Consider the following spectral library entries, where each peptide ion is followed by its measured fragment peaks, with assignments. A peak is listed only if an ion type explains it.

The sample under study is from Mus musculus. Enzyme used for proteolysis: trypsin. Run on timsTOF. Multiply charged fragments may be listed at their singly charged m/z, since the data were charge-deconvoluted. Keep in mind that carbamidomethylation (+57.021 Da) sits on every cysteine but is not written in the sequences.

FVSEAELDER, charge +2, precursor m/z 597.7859
[84.045, 27] (imm. E-H2O)
[86.097, 100] (imm. L/I)
[88.040, 4] (imm. D)
[102.055, 21] (imm. E)
[120.081, 80] (imm. F)
[175.119, 19] (y1)
[219.149, 45] (a2)
[247.145, 8] (b2)
[304.162, 17] (y2)
[532.273, 5] (y4)
[732.354, 10] (y6)
[948.428, 37] (y8)
Confidence: high